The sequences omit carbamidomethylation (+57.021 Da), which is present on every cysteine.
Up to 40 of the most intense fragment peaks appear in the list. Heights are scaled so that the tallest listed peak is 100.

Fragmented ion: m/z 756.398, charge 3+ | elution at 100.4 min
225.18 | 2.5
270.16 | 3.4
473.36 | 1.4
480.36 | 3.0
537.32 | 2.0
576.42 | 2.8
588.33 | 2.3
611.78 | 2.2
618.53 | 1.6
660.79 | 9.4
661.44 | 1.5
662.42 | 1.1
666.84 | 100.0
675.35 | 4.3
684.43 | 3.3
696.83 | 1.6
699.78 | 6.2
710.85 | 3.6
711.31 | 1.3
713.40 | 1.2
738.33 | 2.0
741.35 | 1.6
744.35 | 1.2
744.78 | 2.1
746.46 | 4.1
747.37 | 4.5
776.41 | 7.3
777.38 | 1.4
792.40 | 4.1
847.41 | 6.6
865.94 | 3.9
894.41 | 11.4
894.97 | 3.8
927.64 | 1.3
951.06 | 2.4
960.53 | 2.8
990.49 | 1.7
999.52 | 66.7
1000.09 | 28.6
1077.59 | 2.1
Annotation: 588.33: y5, 675.35: y6 +S, 776.41: y7 +T, 847.41: y8 +A, 960.53: y9 +L, 792.40: y16++, 865.94: y17++ +F, 894.41: y18++ +G, 951.06: y19++ +L, 999.52: y20++ +P, 666.84: y20+++, 1077.59: y22++ +GV, 270.16: b3 +LGV, 480.36: b5 +PL, 537.32: b6 +G, 684.43: b7 +F, 710.85: b15++, 746.46: b16++ +A, 660.79: y20-H2O+++, 777.38: y7 13C
Peptide: LGVPLGFGGPHAGFLATSDNLAR
Chance of being right: 99%
Modifications: none
Calculated monoisotopic mass: 2266.1859 Da
Share of listed intensity explained: 78%
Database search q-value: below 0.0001
Species: Prymnesium parvum
Observed mass: 2266.172 Da
Residues the ladder does not order: G2-V3, G8-F14, D19-R23

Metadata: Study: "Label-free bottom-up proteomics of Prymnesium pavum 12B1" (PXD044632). Sample: Prymnesium parvum. Experimental condition: strain: 12B1; material: lyophilized cell pellet; extract: tryptic peptides (urea/SDS lysate). Protease: trypsin. Spectra were recorded on Orbitrap Fusion using CID fragmentation. The fragment scans are low resolution (about ±0.5 m/z).